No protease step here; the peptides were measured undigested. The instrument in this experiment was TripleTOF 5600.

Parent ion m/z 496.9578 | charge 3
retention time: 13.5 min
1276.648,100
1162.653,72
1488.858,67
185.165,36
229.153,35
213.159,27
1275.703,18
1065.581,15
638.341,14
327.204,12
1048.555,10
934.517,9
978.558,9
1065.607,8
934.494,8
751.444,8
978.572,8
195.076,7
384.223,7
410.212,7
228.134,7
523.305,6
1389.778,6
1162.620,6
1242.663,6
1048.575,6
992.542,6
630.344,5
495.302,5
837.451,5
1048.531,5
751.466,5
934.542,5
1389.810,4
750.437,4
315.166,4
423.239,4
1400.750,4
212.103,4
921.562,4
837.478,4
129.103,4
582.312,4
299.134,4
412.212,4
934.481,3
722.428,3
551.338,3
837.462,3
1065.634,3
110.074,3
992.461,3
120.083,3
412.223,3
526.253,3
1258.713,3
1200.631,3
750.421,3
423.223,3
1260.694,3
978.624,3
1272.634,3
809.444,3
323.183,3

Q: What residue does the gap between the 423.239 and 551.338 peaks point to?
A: Difference 128.099, in line with lysine (K) (residue mass 128.095).

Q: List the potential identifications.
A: VINPSGGLISKGHPL
How sure: firm

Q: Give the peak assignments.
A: 229.153: y2 +PL; 423.239: y4 +GH; 551.338: y5 +K; 751.444: y7 +IS; 921.562: y9 +GL; 978.572: y10 +G; 1065.607: y11 +S; 1162.653: y12 +P; 1389.778: y14 +IN; 213.159: b2 +VI; 327.204: b3 +N; 1260.694: b13; 1048.575: y11-NH3; 1258.713: y13-H2O; 630.344: y13-NH3++; 185.165: a2; 1488.858: precursor; 228.134: internal-GGL; 299.134: internal-NPS; 315.166: internal-SGGL; 323.183: internal-KGH; 410.212: internal-SKGH; 110.074: Imm-H